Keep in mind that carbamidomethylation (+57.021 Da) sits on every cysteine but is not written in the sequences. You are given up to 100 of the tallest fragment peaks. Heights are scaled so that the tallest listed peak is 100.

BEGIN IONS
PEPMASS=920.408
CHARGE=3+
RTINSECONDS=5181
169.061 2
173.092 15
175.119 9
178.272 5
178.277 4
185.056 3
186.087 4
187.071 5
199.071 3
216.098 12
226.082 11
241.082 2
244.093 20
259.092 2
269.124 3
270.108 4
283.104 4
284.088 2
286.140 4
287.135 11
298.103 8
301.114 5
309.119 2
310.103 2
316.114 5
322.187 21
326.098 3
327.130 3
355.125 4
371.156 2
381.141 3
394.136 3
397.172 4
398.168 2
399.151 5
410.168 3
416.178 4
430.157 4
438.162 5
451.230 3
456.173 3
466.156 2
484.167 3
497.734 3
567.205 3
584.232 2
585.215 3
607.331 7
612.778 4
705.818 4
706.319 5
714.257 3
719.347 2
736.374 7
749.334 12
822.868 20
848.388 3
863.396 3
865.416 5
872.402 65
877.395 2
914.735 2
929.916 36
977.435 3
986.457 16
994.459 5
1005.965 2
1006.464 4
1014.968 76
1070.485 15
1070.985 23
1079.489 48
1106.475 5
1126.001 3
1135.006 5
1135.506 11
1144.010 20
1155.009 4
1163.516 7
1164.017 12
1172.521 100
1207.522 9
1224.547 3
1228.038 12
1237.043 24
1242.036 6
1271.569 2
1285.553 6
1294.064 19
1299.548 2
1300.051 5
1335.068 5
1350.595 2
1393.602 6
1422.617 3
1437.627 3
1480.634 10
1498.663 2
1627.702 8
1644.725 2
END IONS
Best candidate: TANEGEEGLDVFSWTEEEEREFR
Confidence: 99%
Matched intensity: 89%; Cleavages seen: 20 of 22; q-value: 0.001; Precursor neutral mass: 2758.202 Da
Ions assigned: internal-EG-H2O at 169.061, b2 at 173.092, y1 at 175.119, internal-AN at 186.087, internal-EG at 187.071, internal-NE-CO at 216.098, internal-NE-H2O at 226.082, internal-EE-H2O at 241.082, internal-NE at 244.093, internal-EE at 259.092, b3-H2O at 269.124, b3-NH3 at 270.108, internal-NEG-H2O at 283.104, internal-GLD at 286.140, b3 at 287.135, internal-EGE-H2O at 298.103, internal-NEG at 301.114, internal-EGE at 316.114, y2 at 322.187, b4-H2O at 398.168, b4-NH3 at 399.151, b4 at 416.178, internal-NEGE at 430.157, y3 at 451.230, b5-NH3 at 456.173, y7²⁺ at 497.734, b6-H2O at 584.232, b6-NH3 at 585.215, y4 at 607.331, y9²⁺ at 612.778, y10²⁺ at 705.818, y10²⁺ M+1 at 706.319, b7-NH3 at 714.257, y5-NH3 at 719.347, y5 at 736.374, y11²⁺ at 749.334, y12²⁺ at 822.868, y6-NH3 at 848.388, y13-H2O²⁺ at 863.396, y6 at 865.416, y13²⁺ at 872.402, p-NH3³⁺ at 914.735, y14²⁺ at 929.916, y7-NH3 at 977.435, y15²⁺ at 986.457, y7 at 994.459, y16-H2O²⁺ at 1005.965, y16-NH3²⁺ at 1006.464, y16²⁺ at 1014.968, y17-H2O²⁺ at 1070.485, y17-NH3²⁺ at 1070.985, y17²⁺ at 1079.489, y8-NH3 at 1106.475, y18-H2O²⁺ at 1135.006, y18-NH3²⁺ at 1135.506, y18²⁺ at 1144.010, y19-H2O²⁺ at 1163.516, y19-NH3²⁺ at 1164.017, y19²⁺ at 1172.521, y9-NH3 at 1207.522, y9 at 1224.547, y20-H2O²⁺ at 1228.038, y20²⁺ at 1237.043, y21-NH3²⁺ at 1285.553, y21²⁺ at 1294.064, y10-NH3 at 1393.602, y11-NH3 at 1480.634, y12-NH3 at 1627.702, y12 at 1644.725

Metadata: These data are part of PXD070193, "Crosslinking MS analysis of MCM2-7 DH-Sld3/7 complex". The sample was taken from Saccharomyces cerevisiae. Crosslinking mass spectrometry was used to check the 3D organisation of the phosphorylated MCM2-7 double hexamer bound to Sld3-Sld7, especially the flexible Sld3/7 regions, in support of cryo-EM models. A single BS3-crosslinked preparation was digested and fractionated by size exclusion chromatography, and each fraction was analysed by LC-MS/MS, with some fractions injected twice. The sample: run type: fraction series; material: purified MCM2-7 double hexamer-Sld3/Sld7 protein complex; treatment: BS3 crosslinking; dose: 5 mM BS3; extract: tryptic peptides, size exclusion enriched crosslinked peptides; fraction: SEC fraction 9. Protein cleavage by trypsin. Analysis was carried out on Orbitrap Fusion Lumos.